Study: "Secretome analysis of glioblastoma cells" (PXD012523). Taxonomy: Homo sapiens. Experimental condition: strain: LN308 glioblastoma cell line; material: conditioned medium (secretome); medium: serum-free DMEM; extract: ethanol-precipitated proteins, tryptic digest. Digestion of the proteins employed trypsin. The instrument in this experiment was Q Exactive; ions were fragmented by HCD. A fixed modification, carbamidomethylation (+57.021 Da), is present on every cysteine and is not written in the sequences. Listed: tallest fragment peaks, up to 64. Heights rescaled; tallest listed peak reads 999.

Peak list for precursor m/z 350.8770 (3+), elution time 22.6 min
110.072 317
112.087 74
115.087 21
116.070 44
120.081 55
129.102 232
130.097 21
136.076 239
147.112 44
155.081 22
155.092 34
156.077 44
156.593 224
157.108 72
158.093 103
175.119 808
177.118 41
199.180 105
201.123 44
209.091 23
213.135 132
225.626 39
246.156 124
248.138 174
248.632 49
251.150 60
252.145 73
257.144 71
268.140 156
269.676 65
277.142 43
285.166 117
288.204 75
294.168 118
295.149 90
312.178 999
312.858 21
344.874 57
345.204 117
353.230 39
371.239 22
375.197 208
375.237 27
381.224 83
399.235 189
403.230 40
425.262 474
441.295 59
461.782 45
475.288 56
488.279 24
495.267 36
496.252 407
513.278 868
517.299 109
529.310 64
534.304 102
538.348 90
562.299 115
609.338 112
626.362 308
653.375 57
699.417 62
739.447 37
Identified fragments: 175.119 [y1 +R], 312.178 [y2 +H], 156.593 [y2^2+], 425.262 [y3 +L], 213.135 [y3^2+], 538.348 [y4 +L], 269.676 [y4^2+], 653.375 [y5 +D], 461.782 [y7^2+ +RI], 285.166 [b2 +QR], 513.278 [b4 +ID], 257.144 [b4^2+], 626.362 [b5 +L], 739.447 [b6 +L], 157.108 [y1-H2O], 158.093 [y1-NH3], 294.168 [y2-H2O], 295.149 [y2-NH3], 268.140 [b2-NH3], 381.224 [b3-NH3], 495.267 [b4-H2O], 496.252 [b4-NH3], 248.138 [b4-H2O^2+], 248.632 [b4-NH3^2+], 609.338 [b5-NH3], 344.874 [p-H2O^3+], 345.204 [p-NH3^3+], 251.150 [LH internal], 110.072 [imm. H], 112.087 [imm. R-NH3]
Sequence: QRIDLLHR
Certainty: 99%
Not ruled out: none close
Molecular formula: C45H79N17O12
Theoretical neutral mass: 1049.6094 Da
Bonds covered: 7 of 7
From protein: Dystroglycan 1 (DAG1, Q14118)
Protein's organism: Homo sapiens
Measured neutral mass: 1049.609 Da